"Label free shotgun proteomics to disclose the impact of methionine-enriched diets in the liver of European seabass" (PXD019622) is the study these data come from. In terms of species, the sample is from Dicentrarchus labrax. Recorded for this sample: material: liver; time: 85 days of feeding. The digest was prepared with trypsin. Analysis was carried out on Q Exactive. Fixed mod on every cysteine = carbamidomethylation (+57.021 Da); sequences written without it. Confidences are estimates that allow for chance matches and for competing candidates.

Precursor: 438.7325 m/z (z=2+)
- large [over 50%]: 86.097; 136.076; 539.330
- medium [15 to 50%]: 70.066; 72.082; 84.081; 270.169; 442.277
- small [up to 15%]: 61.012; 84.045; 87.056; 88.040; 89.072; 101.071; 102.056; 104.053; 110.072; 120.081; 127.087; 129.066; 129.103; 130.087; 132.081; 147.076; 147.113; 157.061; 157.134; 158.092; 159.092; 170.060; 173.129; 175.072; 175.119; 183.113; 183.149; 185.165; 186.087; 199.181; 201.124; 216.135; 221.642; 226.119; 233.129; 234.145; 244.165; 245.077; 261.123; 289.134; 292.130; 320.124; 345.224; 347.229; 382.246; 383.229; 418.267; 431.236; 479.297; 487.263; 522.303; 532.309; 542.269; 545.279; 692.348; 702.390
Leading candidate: SSYPPLGR
Estimated confidence: very high, 98%
Alternative assignments: nothing close
Formula: C39H61N11O12 | Calculated mass: 875.4501 Da | Mass error: +0.4 ppm | Share of listed intensity explained: 61% | Protein match: Elongation factor 1-alpha (LOC127358272, A0A8C4GTH8) | Measured neutral mass: 875.450 Da | Cleavage: one end was not made by the enzyme | Residues the ladder does not order: L6-G7
Fragment assignments:
  175.119 y1
  345.224 y3
  442.277 y4
  221.642 y4²⁺
  539.330 y5
  270.169 y5²⁺
  702.390 y6
  175.072 b2
  158.092 y1-NH3
  522.303 y5-NH3
  157.061 b2-H2O
  320.124 b3-H2O
  147.076 a2
  233.129 internal YP-CO
  261.123 internal YP
  70.066 immonium P
  86.097 immonium L/I
  136.076 immonium Y